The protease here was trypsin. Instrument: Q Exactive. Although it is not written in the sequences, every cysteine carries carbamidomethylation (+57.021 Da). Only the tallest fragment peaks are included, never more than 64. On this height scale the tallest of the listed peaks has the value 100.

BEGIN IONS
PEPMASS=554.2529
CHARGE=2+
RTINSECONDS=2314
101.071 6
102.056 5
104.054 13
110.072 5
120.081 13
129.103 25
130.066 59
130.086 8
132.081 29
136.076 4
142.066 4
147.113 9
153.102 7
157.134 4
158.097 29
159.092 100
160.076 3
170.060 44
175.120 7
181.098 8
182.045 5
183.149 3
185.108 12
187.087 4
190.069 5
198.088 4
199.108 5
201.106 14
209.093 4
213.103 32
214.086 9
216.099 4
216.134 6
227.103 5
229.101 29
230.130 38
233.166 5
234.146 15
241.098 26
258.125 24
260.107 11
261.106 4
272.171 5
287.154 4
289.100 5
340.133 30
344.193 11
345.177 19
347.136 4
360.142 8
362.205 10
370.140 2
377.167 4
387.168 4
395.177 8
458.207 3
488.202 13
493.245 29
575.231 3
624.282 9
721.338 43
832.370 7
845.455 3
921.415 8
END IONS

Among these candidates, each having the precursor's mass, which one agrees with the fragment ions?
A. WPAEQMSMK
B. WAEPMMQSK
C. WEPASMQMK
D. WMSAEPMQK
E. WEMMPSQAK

WAEPMMQSK, choice B.

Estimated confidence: high, 99%
Peak labels:
| m/z | ion |
|---|---|
| 101.07 | imm(Q) |
| 102.06 | imm(E) |
| 104.05 | imm(M) |
| 129.10 | y1-H2O+ |
| 130.09 | y1-NH3+ |
| 147.11 | y1+ |
| 159.09 | imm(W) |
| 216.13 | y2-H2O+ |
| 230.13 | a2+ |
| 234.15 | y2+ |
| 258.13 | b2+ |
| 344.19 | y3-H2O+ |
| 345.18 | y3-NH3+ |
| 347.14 | int(MQS) |
| 360.14 | int(PMM) |
| 362.21 | y3+ |
| 387.17 | b3+ |
| 488.20 | int(PMMQ) |
| 493.25 | y4+ |
| 575.23 | int(PMMQS) |
| 624.28 | y5+ |
| 721.34 | y6+ |
| 832.37 | y7-H2O+ |
| 921.42 | y8+ |